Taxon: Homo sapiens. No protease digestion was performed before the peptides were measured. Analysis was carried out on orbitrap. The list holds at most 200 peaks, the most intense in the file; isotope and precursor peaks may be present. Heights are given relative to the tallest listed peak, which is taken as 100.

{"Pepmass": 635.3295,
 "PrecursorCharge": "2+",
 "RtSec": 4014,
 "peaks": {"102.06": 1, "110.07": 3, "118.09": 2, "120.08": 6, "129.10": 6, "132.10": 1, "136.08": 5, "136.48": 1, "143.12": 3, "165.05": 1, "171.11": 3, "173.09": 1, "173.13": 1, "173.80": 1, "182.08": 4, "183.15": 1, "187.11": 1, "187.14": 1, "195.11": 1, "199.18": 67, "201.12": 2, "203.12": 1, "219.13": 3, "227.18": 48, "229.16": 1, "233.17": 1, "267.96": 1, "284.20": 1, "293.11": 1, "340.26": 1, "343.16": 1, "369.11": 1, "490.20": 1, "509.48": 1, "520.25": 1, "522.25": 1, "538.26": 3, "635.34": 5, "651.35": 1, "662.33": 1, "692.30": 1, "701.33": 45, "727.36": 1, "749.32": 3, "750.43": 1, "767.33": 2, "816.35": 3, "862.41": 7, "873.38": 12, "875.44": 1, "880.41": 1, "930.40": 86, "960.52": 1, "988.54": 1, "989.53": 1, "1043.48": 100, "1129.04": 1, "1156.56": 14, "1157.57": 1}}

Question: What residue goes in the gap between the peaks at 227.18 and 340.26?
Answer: A difference of 113.08 is observed; it matches leucine or isoleucine (L/I), residue mass 113.08.

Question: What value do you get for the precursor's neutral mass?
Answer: First m/z − 1.00728, then × 2: 1268.644 Da.

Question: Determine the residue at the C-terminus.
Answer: Tyrosine [Y].

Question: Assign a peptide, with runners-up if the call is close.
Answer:
* ILLGGDYRAEY (99%)

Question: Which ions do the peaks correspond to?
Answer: [(102.06, "immonium E"), (136.08, "immonium Y"), (143.12, "int LG-CO"), (171.11, "int LG"), (182.08, "y1"), (199.18, "a2"), (227.18, "b2"), (284.20, "int LLG"), (293.11, "y2-H2O"), (340.26, "b3"), (343.16, "int LGGD"), (520.25, "y4-H2O"), (522.25, "y9++"), (538.26, "y4"), (701.33, "y5"), (816.35, "y6"), (873.38, "y7"), (930.40, "y8"), (1043.48, "y9"), (1156.56, "y10"), (1157.57, "y10 isotope")]

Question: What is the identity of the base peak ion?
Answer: The peak at m/z 1043.48 comes from y9, that is, the last 9 residues (LGGDYRAEY), charge 1+.

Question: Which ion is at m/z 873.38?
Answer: The signal at m/z 873.38 is annotated y7: the last 7 residues (GDYRAEY), charge 1+.